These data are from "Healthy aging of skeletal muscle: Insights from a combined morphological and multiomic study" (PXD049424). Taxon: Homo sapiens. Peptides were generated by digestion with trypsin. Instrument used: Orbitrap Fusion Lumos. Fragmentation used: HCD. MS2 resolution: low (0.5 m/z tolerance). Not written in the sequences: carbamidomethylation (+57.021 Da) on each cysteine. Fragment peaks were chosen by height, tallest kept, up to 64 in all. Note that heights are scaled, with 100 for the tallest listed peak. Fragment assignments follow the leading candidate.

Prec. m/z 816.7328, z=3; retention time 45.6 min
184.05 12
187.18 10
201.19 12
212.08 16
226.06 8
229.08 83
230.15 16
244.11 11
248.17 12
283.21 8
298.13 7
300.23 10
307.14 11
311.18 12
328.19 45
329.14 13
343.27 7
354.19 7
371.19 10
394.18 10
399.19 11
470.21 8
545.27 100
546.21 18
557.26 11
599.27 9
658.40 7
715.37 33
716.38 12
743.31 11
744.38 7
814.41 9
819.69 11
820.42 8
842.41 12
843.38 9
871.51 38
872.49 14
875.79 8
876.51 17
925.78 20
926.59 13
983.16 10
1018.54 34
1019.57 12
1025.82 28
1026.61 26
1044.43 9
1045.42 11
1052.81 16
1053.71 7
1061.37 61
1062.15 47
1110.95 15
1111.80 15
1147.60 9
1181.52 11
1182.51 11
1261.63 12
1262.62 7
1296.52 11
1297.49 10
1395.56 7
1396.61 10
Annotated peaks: y(2) +CK = 307.14; y(3) +S = 394.18; y(4) +Y = 557.26; y(6) +GE = 743.31; y(7) +V = 842.41; y(9) +SD = 1044.43; y(10) +H = 1181.52; y(11) +D = 1296.52; y(12) +V = 1395.56; y(14)^2+ +NK = 819.69; y(15)^2+ +I = 875.79; y(18)^2+ +SLV = 1025.82; y(19)^2+ +A = 1061.37; y(20)^2+ +V = 1110.95; b(2) +NN = 229.08; b(3) +V = 328.19; b(4) +A = 399.19; b(6) +SL = 599.27; b(2)-17 = 212.08; b(3)-17 = 311.18; a(2) = 201.19; a(4) = 371.19; a(3) or b(6)^2+ = 300.23; y(16)^2+ or b(9) = 925.78; y(11) iso1 = 1297.49
Candidates, best first: {"NNVASLVINKVDHSDVGEYSCK": 0.99}
Monoisotopic mass: 2447.1751 Da; Error: +0.6 ppm; Backbone bonds with an ion: 15 of 21; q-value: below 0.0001; Source protein: Titin (TTN, Q8WZ42); Protein positions: 7999-8020; Measured neutral mass: 2447.177 Da; Order not fixed by the main ion series: S5-L6, N9-K10, S14-D15, G17-E18, C21-K22